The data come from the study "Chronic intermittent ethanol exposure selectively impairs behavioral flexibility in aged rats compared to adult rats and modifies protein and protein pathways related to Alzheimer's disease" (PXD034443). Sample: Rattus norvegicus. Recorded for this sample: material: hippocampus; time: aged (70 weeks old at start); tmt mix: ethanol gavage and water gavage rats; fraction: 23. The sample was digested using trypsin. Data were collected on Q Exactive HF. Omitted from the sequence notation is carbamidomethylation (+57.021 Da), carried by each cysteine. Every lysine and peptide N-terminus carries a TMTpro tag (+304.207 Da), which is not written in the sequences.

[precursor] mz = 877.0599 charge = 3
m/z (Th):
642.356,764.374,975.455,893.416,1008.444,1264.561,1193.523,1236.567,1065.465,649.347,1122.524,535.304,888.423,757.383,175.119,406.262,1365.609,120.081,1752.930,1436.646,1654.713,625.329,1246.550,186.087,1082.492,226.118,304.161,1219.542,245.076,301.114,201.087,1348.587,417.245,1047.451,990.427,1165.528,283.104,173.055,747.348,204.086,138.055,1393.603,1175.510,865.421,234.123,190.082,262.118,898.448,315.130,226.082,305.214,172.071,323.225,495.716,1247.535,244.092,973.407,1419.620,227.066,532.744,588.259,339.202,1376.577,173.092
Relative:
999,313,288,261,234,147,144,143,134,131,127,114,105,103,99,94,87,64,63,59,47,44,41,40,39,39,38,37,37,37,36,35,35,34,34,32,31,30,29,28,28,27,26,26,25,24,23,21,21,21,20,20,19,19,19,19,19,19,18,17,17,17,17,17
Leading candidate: TENDEN(deam)GQAENFSMDPQLER
Confidence in the match: secure
Other possibilities: none close
Modifications: deamidation on N6
Chemical formula: C101[13C]7H166N28[15N]2O44S
Mass error: +0.3 ppm
Intensity explained: 93%
Backbone bonds with an ion: 18 of 19
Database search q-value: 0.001
Species: Rattus norvegicus
Stretches of unproven order: P16-Q17
Annotated peaks:
| m/z | ion |
|---|---|
| 175.12 | y1 |
| 304.16 | y2 |
| 417.25 | y3 |
| 642.36 | y5 |
| 757.38 | y6 |
| 888.42 | y7 |
| 975.46 | y8 |
| 1122.52 | y9 |
| 1236.57 | y10 |
| 1365.61 | y11 |
| 1436.65 | y12 |
| 406.26 | b1 |
| 535.30 | b2 |
| 649.35 | b3 |
| 764.37 | b4 |
| 893.42 | b5 |
| 1008.44 | b6 |
| 1065.47 | b7 |
| 1193.52 | b8 |
| 1264.56 | b9 |
| 1393.60 | b10 |
| 1654.71 | b12 |
| 625.33 | y5-NH3 |
| 1219.54 | y10-NH3 |
| 1348.59 | y11-NH3 |
| 1419.62 | y12-NH3 |
| 747.35 | b4-NH3 |
| 990.43 | b6-H2O |
| 1047.45 | b7-H2O |
| 1175.51 | b8-H2O |
| 1246.55 | b9-H2O |
| 1247.54 | b9-NH3 |
| 1376.58 | b10-NH3 |
| 865.42 | a5 |
| 1165.53 | a8 |
| 173.06 | int. N(deam)G |
| 173.09 | int. AE-CO |
| 186.09 | int. GQ |
| 201.09 | int. AE |
| 226.08 | int. EN-H2O |
| 226.12 | int. PQ |
| 227.07 | int. DE-H2O |
| 234.12 | int. NF-CO |
| 244.09 | int. EN |
| 245.08 | int. DE |
| 262.12 | int. NF |
| 301.11 | int. N(deam)GQ |
| 315.13 | int. AEN |
| 339.20 | int. PQL |
| 120.08 | immonium F |
| 305.21 | intact tag |